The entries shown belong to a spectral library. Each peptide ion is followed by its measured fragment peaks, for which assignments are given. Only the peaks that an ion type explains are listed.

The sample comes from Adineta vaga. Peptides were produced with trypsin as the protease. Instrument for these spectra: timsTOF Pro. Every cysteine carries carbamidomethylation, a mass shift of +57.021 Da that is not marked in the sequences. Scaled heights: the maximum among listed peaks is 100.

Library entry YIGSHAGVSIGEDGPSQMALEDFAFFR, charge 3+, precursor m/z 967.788
322.1877 15 y2
469.2565 27 y3
540.2931 30 y4
586.2931 10 b12++
623.8037 11 y10++
629.3018 12 b6
686.3211 8 b7
687.3628 33 y5
687.8362 15 y11++
764.3583 15 b16++
779.8719 31 y13++
785.3950 41 b8
802.3873 76 y6
808.3828 24 y14++
808.8849 30 y14++ iso1
819.3826 36 b17-H2O++
819.8864 43 b17-H2O++ iso1
828.3863 51 b17++
865.8978 9 y15++
866.3989 15 y15++ iso1
872.4290 23 b9
884.8996 11 b18-H2O++
893.9110 66 b18++
920.4166 11 b19-H2O++
920.9105 15 b19-NH3++
929.4259 47 b19++
931.4308 100 y7
958.9285 13 y17++
959.4239 17 y17++ iso1
961.7857 24 precursor-H2O+++
976.9638 12 b20-H2O++
985.5081 27 b10
985.9642 24 b20++
986.4694 36 b20++ iso1
1041.4761 9 b21-H2O++
1044.5143 84 y8
1050.4940 10 b21++
1050.9893 14 b21++ iso1
1108.0026 15 b22++
1115.5515 57 y9
1171.5732 9 b12
1172.5692 12 b12 iso1
1181.5328 10 b23++
1246.5868 33 y10
1286.6044 13 b13
1343.6168 11 b14
Reliability: 98%

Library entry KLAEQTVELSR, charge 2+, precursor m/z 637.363
314.1717 56 LAE internal
375.2384 18 y3
425.2402 9 b4-NH3
504.2799 23 y4
603.3475 22 y5
628.3430 19 precursor-H2O++
628.8497 39 precursor-NH3++
704.3986 54 y6
832.4511 49 y7
899.4813 7 b8
961.4967 44 y8
1032.5289 100 y9
1145.6171 37 y10
Reliability: 99%

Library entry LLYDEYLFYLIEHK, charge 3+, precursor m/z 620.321
284.1708 12 y2
293.1148 14 EY internal
392.1833 26 LYD internal
395.2068 23 y3-H2O
408.1409 48 YDE internal
413.2146 38 y3
521.2261 33 LYDE internal
526.3006 44 y4
537.3058 27 LFYL internal
571.2079 26 YDEY internal
634.3102 9 b5
639.3788 62 y5
797.3768 23 b6
802.4469 100 y6
816.9058 53 y12++
949.5137 98 y7
1062.5984 39 y8
Reliability: 90%

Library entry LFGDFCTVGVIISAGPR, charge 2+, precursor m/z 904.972
233.1640 7 a2
318.1829 5 b3
329.1918 13 y3
433.2085 14 b4
467.1929 6 FGDF internal
487.2634 29 y5
552.2824 10 a5
580.2768 15 b5
600.3479 22 y6
713.4302 49 y7
740.3052 10 b6
812.4973 12 y8
823.3427 6 b7-H2O
848.4287 13 y16++
869.5198 100 y9
895.9728 6 precursor-H2O++
896.4579 8 precursor-NH3++
922.4164 6 b8-H2O
940.4214 14 b8
968.5901 35 y10
997.4433 6 b9
1069.6343 23 y11
1096.5098 8 b10
1229.6664 16 y12
1230.6681 19 y12 iso1
Reliability: 99%